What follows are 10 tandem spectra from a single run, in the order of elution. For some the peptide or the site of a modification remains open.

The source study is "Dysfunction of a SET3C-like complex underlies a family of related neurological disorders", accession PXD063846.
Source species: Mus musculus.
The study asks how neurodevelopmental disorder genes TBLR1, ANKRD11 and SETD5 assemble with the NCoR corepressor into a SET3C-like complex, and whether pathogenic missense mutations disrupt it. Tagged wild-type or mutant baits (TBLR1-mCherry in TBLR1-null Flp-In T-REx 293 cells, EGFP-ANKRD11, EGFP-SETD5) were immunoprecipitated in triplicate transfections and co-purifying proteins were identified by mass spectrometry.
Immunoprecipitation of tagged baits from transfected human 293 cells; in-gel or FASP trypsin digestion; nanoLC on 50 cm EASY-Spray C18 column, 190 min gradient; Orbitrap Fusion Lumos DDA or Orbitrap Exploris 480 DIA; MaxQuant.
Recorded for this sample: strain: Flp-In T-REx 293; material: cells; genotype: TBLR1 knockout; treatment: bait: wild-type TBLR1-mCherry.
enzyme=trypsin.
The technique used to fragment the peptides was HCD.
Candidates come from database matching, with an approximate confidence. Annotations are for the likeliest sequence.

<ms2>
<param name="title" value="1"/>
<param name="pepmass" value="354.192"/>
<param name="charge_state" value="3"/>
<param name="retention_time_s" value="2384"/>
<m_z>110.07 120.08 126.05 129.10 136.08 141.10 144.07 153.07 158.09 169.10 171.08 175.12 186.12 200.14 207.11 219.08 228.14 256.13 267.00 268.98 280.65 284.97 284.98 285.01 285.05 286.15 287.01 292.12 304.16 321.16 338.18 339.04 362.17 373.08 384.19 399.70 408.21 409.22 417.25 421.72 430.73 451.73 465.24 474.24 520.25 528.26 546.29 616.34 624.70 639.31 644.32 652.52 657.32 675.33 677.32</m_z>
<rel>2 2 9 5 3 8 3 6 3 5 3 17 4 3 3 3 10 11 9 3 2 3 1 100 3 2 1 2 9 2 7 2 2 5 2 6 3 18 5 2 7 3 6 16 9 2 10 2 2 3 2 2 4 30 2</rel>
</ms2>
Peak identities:
  175.12 y1 +R
  304.16 y2 +E
  417.25 y3 +I
  546.29 y4 +E
  675.33 y5 +E
  430.73 y6^2 +K(cam)
  474.24 y7^2 +S
  644.32 b5
  158.09 y1-NH3
  286.15 y2-H2O
  657.32 y5-H2O
  421.72 y6-H2O^2
  465.24 y7-H2O^2
First choice: LSK(cam)EEIER
Estimated confidence: likely

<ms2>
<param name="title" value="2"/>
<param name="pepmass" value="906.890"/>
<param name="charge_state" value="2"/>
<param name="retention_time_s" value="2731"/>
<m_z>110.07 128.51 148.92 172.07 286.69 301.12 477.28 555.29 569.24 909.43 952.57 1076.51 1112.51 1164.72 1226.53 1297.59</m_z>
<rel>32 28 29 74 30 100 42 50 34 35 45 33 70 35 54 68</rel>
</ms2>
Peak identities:
  555.29 y5
  1112.51 y11
  1226.53 y12 +N
  1297.59 y13 +A
  172.07 b2 +NG
  301.12 b3 +E
  569.24 b6-H2O
  110.07 immonium H
First choice: NGENTANGEENGAHTIAN
Estimated confidence: very likely
Chemical formula: C70H109N25O32
Matched intensity: 63%
Backbone bonds with an ion: 6 of 17
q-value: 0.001

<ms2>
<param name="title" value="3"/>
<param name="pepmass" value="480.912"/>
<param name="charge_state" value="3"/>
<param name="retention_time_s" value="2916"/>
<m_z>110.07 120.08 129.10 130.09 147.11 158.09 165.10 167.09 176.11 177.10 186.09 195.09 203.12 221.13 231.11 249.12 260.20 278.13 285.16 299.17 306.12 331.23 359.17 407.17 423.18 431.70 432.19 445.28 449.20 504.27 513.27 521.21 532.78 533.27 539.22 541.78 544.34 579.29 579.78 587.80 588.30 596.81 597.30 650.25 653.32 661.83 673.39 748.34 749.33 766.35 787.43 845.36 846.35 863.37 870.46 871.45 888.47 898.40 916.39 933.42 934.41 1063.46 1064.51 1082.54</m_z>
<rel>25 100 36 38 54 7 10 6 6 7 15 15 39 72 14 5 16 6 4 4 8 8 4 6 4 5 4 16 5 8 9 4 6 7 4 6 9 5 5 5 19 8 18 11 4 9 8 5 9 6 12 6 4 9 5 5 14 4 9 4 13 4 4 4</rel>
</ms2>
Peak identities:
  147.11 y1 +K
  260.20 y2 +I
  331.23 y3 +A
  445.28 y4 +N
  544.34 y5 +V
  673.39 y6 +E
  787.43 y7 +N
  888.47 y8 +T
  513.27 y9^2 +H
  1082.54 y10 +G
  541.78 y10^2
  231.11 b2 +T(-h2o)F
  359.17 b3 +Q
  449.20 b8^2
  129.10 y1-H2O
  130.09 y1-NH3
  870.46 y8-H2O
  871.45 y8-NH3
  504.27 y9-H2O^2
  532.78 y10-H2O^2
  533.27 y10-NH3^2
  596.81 y11-H2O^2
  597.30 y11-NH3^2
  203.12 a2
  167.09 internal GH-CO
  195.09 internal GH
  285.16 internal VNA
  299.17 internal NAI
  110.07 immonium H
  120.08 immonium F
First choice: T(-h2o)FQGHTNEVNAIK
Estimated confidence: toss-up
Not ruled out: TFQGHT(-h2o)NEVNAIK, long shot
The peaks do not settle the modification site.

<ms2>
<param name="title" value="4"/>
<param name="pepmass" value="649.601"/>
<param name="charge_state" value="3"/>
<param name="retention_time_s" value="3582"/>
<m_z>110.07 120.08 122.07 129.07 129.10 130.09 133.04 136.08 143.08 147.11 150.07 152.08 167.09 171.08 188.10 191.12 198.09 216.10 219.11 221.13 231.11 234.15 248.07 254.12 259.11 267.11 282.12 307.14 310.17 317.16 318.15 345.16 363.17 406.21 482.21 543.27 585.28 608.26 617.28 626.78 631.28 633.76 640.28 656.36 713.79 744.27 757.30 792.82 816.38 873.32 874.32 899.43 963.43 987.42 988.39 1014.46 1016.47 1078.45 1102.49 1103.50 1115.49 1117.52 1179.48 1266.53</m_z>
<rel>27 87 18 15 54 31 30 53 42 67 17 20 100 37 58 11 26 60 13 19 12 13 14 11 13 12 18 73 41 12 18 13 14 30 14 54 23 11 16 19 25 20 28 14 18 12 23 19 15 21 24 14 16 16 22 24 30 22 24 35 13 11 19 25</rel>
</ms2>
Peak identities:
  147.11 y1 +K
  307.14 y2 +C(cam)
  406.21 y3 +V
  543.27 y4 +H
  656.36 y5 +I
  816.38 y6 +C(cam)
  963.43 y7 +M(ox)
  482.21 y7^2
  1078.45 y8 +D
  1179.48 y9 +T
  1266.53 y10 +S
  633.76 y10^2
  713.79 y11^2 +C(cam)
  757.30 y12^2 +S
  792.82 y13^2 +A
  216.10 b2 +NT
  363.17 b3 +F
  129.10 y1-H2O
  130.09 y1-NH3
  899.43 y7-CH4SO
  198.09 b2-H2O
  345.16 b3-H2O
  188.10 a2
  191.12 internal FA-CO
  219.11 internal FA
  248.07 internal SC(cam)
  110.07 immonium H
  120.08 immonium F
  133.04 immonium C(cam)
First choice: NTFASC(cam)STDM(ox)C(cam)IHVC(cam)K
Estimated confidence: near certain
Chemical formula: C77H123N23O28S4
Matched intensity: 52%
Backbone bonds with an ion: 14 of 15
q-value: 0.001

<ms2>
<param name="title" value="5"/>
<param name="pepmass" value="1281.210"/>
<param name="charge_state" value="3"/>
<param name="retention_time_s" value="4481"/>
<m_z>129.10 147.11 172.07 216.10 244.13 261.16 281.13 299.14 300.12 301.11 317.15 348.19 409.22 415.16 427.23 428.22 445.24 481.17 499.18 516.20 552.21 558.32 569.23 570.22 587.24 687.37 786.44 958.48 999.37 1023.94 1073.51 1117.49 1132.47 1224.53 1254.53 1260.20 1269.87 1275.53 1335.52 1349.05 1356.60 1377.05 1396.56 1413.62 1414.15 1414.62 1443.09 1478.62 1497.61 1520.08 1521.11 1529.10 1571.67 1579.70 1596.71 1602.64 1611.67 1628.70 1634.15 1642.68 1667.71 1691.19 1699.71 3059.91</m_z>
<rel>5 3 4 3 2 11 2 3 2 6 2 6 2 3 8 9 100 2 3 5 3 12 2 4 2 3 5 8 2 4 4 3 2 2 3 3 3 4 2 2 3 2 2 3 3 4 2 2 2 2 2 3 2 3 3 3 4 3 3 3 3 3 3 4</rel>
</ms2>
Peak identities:
  147.11 y1 +K
  261.16 y2 +N
  348.19 y3 +S
  445.24 y4 +P
  558.32 y5 +I
  687.37 y6 +E
  786.44 y7 +V
  958.48 y9 +GD
  1073.51 y10 +D
  1579.70 y14
  1413.62 y26^2
  172.07 b2 +NG
  301.11 b3 +E
  415.16 b4 +N
  516.20 b5 +T
  587.24 b6 +A
  1023.94 b20^2
  1335.52 b25^2
  129.10 y1-H2O
  244.13 y2-NH3
  427.23 y4-H2O
  428.22 y4-NH3
  499.18 b5-NH3
  569.23 b6-H2O
  570.22 b6-NH3
  999.37 b10-NH3
  1520.08 b29-NH3^2
  1634.15 b31-NH3^2
  1275.53 precursor-NH3^3
  216.10 internal NT
  281.13 internal PSN-H2O
  299.14 internal PSN
First choice: NGENTANGEEN(deam)GAHTIANNHTDMM(ox)EVDGDVEIPSNK
Estimated confidence: long shot
Not ruled out: NGENTANGEENGAHTIAN(deam)NHTDM(ox)MEVDGDVEIPSNK, long shot; NGENTANGEENGAHTIAN(deam)NHTDMM(ox)EVDGDVEIPSNK, long shot; NGENTANGEENGAHTIANN(deam)HTDMM(ox)EVDGDVEIPSNK, long shot
The peaks do not settle the modification site.

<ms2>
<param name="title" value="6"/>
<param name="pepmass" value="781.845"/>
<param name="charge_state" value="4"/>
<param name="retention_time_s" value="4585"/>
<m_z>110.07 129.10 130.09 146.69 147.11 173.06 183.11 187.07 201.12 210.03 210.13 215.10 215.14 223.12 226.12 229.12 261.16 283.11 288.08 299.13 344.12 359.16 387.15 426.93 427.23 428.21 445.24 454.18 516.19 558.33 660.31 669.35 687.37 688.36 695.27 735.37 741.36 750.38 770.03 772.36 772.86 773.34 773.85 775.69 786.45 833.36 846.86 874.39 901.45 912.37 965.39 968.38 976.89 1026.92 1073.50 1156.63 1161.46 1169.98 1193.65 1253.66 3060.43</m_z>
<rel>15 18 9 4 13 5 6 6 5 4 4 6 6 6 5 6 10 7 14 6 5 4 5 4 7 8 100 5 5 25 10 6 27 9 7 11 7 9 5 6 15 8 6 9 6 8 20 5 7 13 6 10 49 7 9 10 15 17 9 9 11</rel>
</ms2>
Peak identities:
  147.11 y1 +K
  261.16 y2 +N
  445.24 y4 +PS
  223.12 y4^2
  558.33 y5 +I
  687.37 y6 +E
  786.45 y7 +V
  901.45 y8 +D
  1073.50 y10 +DG
  187.07 b2 +GE
  695.27 b7
  846.86 b16^2
  912.37 b17^2 +M
  976.89 b18^2 +E
  1169.98 b22^2
  129.10 y1-H2O
  130.09 y1-NH3
  427.23 y4-H2O
  428.21 y4-NH3
  669.35 y6-H2O
  773.34 y14-H2O^2
  773.85 y14-NH3^2
  968.38 b18-NH3^2
  1161.46 b22-NH3^2
  173.06 internal DG
  201.12 internal EV-CO
  215.10 internal VD
  215.14 internal TI
  229.12 internal EV
  288.08 internal DGD
  299.13 internal PSN
  387.15 internal VDGD
  110.07 immonium H
First choice: GEENGAHTIANNHTDMMEVDGDVEIPSNK
Estimated confidence: very likely
Chemical formula: C126H198N38O51S2
Matched intensity: 70%
Backbone bonds with an ion: 13 of 28
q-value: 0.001

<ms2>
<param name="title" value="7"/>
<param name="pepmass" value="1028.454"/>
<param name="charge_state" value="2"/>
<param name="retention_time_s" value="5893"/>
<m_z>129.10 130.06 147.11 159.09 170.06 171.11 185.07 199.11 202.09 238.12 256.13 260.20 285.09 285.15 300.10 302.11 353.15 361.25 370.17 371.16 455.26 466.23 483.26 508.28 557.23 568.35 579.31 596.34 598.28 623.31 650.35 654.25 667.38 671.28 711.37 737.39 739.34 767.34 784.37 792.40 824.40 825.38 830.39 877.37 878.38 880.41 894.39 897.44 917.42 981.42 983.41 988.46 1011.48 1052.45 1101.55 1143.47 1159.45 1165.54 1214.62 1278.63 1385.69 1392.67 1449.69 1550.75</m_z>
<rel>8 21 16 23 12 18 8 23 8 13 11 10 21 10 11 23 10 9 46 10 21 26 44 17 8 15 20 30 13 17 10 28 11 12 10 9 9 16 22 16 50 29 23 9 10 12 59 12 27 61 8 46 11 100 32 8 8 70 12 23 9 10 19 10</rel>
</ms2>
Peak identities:
  147.11 y1 +K
  260.20 y2 +L
  361.25 y3 +T
  1159.45 y10
  302.11 b2 +WD
  557.23 b5 +PTG
  671.28 b6 +N
  784.37 b7 +L
  897.44 b8 +L
  129.10 y1-H2O
  654.25 b6-NH3
  767.34 b7-NH3
  880.41 b8-NH3
  159.09 immonium W
First choice: WDPTGNLLASC(cam)SDDM(diox)TLK
Estimated confidence: long shot

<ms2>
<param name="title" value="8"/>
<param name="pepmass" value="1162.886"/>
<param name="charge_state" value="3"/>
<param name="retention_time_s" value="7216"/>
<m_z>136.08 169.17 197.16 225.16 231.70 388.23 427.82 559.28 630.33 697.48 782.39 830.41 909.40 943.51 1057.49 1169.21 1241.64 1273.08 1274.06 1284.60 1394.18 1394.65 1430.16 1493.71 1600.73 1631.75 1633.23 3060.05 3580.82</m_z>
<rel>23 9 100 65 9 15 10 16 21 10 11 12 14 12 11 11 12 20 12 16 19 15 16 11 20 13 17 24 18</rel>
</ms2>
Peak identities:
  1284.60 y10
  1631.75 y30^2
  225.16 b2 +(+26)-VV
  388.23 b3 +Y
  559.28 b6 +GGG
  630.33 b7 +A
  830.41 b9 +AE
  909.40 y7-NH3
  1394.65 y11-H2O
  197.16 a2
  136.08 immonium Y
First choice: (+26)-VVYGGGAAEISC(cam)ALAVSQEADKC(cam)PTLEQYAM(ox)R
Estimated confidence: toss-up

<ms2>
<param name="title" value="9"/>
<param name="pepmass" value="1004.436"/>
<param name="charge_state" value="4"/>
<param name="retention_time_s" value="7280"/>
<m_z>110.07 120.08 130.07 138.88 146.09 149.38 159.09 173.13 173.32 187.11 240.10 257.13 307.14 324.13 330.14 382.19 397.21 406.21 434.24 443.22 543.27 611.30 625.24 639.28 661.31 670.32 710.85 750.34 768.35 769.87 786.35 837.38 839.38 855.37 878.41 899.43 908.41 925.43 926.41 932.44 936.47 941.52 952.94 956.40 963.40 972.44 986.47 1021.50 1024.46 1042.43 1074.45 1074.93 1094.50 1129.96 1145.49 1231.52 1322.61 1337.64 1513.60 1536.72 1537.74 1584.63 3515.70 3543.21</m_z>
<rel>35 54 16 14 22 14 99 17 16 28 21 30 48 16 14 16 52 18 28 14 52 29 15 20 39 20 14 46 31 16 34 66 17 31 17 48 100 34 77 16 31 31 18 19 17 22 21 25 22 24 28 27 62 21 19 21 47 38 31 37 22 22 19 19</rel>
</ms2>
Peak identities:
  307.14 y2 +C(cam)K
  406.21 y3 +V
  543.27 y4 +H
  1513.60 y12
  1584.63 y13 +A
  1074.45 y18^2
  1231.52 y20^2 +WQ
  257.13 b2 +QQ
  670.32 b12^2
  899.43 y7-CH4SO
  625.24 y10-NH3^2
  1129.96 y19-NH3^2
  240.10 b2-NH3
  768.35 b6-NH3
  855.37 b7-NH3
  925.43 b8-H2O
  926.41 b8-NH3
  1094.50 b10-NH3
  1322.61 b12-NH3
  661.31 b12-H2O^2
  710.85 b13-H2O^2
  1536.72 b14-NH3
  330.14 internal QSN
  382.19 internal PFH
  397.21 internal PALD
  110.07 immonium H
  120.08 immonium F
  159.09 immonium W
First choice: QQFPFHSAPALDVDWQSNNTFASC(cam)STDM(ox)C(cam)IHVC(cam)K
Estimated confidence: toss-up

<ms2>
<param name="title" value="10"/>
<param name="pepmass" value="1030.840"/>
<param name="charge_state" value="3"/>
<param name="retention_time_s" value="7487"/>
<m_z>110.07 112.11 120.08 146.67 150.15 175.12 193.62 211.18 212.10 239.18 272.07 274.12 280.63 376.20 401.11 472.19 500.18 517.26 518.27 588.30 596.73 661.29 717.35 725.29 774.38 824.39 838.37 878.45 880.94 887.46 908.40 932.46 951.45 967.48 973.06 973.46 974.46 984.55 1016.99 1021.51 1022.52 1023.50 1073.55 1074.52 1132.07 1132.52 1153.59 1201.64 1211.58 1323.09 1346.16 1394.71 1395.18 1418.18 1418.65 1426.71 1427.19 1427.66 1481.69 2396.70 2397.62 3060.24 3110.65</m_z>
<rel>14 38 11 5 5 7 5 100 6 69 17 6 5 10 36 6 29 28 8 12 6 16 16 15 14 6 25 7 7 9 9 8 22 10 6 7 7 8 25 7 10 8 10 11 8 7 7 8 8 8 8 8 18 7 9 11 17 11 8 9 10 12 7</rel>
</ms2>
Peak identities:
  175.12 y1 +R
  376.20 y3 +NS
  725.29 y6 +SM(ox)D
  838.37 y7 +L
  951.45 y8 +I
  1481.69 y13
  1023.50 y18^2
  239.18 b2 +(+26)-VL
  517.26 b4 +YD
  588.30 b5 +A
  717.35 b6 +E
  661.29 y6-CH4SO
  774.38 y7-CH4SO
  887.46 y8-CH4SO
  1418.18 y25-NH3^2
  211.18 a2
  110.07 immonium H
First choice: (+26)-VLYDAEISQIHQSVTDTNVILSM(ox)DNSR
Estimated confidence: toss-up